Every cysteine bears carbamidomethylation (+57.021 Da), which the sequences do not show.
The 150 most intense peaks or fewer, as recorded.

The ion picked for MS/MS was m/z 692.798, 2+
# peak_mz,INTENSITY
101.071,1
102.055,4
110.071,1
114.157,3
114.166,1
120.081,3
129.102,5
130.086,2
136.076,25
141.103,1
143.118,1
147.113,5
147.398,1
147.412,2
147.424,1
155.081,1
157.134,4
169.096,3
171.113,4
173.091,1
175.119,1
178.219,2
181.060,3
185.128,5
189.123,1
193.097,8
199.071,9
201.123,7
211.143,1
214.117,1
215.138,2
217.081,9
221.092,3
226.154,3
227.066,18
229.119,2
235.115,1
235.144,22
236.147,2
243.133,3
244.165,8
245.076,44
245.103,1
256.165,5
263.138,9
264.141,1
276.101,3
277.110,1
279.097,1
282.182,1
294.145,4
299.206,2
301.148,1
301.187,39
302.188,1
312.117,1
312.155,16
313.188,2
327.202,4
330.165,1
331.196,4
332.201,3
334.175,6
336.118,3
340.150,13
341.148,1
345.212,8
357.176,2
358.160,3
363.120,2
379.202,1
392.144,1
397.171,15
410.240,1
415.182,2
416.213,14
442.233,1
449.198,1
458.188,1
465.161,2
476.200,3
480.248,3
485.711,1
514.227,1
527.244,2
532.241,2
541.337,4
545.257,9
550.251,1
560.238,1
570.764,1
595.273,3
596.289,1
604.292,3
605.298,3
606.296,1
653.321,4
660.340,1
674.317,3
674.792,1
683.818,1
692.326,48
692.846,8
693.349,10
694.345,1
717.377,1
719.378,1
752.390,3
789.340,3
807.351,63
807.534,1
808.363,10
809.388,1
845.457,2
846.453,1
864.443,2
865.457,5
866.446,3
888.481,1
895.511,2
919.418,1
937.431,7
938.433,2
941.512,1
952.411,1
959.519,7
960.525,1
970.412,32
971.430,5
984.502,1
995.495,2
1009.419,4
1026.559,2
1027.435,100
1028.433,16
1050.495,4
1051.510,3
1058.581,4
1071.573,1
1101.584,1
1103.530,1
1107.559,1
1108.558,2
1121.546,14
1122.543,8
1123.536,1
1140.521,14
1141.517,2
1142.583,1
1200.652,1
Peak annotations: 147.113 y(1) +K; 244.165 y(2) +P; 301.187 y(3) +G; 416.213 y(4) +D; 545.257 y(5) +E; 807.351 y(7) +DF; 970.412 y(8) +Y; 485.711 y(8)^2; 1027.435 y(9) +G; 514.227 y(9)^2; 1140.521 y(10) +I; 570.764 y(10)^2; 245.076 b(2) +ED; 358.160 b(3) +I; 415.182 b(4) +G; 129.102 y(1)-H2O; 130.086 y(1)-NH3; 226.154 y(2)-H2O; 527.244 y(5)-H2O; 674.317 y(6)-H2O; 789.340 y(7)-H2O; 952.411 y(8)-H2O; 1009.419 y(9)-H2O; 227.066 b(2)-H2O; 340.150 b(3)-H2O; 397.171 b(4)-H2O; 560.238 b(5)-H2O; 102.055 a(1); 217.081 a(2); 330.165 a(3); 143.118 internal-IG-CO; 155.081 internal-GP; 171.113 internal-IG; 193.097 internal-GY-CO; 201.123 internal-DI-CO; 221.092 internal-GY; 229.119 internal-DI; 279.097 internal-YD; 334.175 internal-IGY; 336.118 internal-GYD; 392.144 internal-DFE; 449.198 internal-DIGY; 120.081 F immonium; 136.076 Y immonium; 302.188 y(3)+i; 341.148 b(3)-H2O+i; 808.363 y(7)+i; 971.430 y(8)+i; 1028.433 y(9)+i; 1141.517 y(10)+i
Possible identities:
* EDIGYDFEDGPK (confident, 99%)
Modifications: none
Chemical formula: C61H85N13O24
Theoretical neutral mass: 1383.5830 Da
Share of listed intensity explained: 61%
Bonds covered: 9 of 11
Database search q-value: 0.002
Specificity: one end was not made by the enzyme
Order not shown by the fragments: E1-D2, D6-F7

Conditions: Conditions of this sample: run type: standard; material: synthetic tryptic peptide pool. The measurements used Orbitrap Fusion ETD as the mass spectrometer and HCD for fragmentation. The peptides are synthetic standards.